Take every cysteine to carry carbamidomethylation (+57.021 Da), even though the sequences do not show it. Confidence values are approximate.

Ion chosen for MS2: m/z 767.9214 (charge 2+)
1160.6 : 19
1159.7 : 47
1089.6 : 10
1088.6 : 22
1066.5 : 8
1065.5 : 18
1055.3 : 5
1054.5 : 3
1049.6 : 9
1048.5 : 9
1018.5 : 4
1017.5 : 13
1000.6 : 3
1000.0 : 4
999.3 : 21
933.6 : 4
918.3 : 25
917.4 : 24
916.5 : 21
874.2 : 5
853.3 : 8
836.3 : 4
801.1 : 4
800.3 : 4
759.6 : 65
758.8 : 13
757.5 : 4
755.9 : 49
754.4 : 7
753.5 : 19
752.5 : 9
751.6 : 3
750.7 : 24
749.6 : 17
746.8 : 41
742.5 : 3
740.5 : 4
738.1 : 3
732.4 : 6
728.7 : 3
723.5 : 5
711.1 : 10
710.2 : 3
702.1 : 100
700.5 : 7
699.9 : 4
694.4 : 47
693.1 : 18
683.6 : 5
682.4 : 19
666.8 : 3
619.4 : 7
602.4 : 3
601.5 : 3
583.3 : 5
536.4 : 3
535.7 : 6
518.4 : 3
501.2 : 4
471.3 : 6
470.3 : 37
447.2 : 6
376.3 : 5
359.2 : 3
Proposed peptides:
- RVVDLVAYTAAKDN (high, 99%)
Mods: none
Elemental formula: C67H111N19O22
Calculated mass: 1533.8151 Da
Mass error: +8.6 ppm
Matched intensity: 49%
Bonds covered: 9 of 13
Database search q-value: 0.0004
Fragment annotation: 376.3 y3 | 447.2 y4 | 518.4 y5 | 619.4 y6 | 853.3 y8 | 1065.5 y10 | 470.3 b4 | 583.3 b5 | 682.4 b6 | 753.5 b7 | 916.5 b8 | 1017.5 b9 | 1088.6 b10 | 1159.7 b11 | 702.1 b13++ | 359.2 y3-NH3 | 501.2 y5-NH3 | 836.3 y8-NH3 | 1048.5 y10-NH3 | 1000.6 b9-NH3 | 758.8 parent-H2O++ | 471.3 b4 13C | 683.6 b6 13C | 754.4 b7 13C | 1018.5 b9 13C | 1066.5 y10 13C | 1089.6 b10 13C | 1160.6 b11 13C

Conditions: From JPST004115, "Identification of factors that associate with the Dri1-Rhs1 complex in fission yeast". Organism of origin: Schizosaccharomyces pombe. The peptides result from digestion with trypsin. Which instrument? LTQ Orbitrap. Fragment tolerance: 0.5 m/z.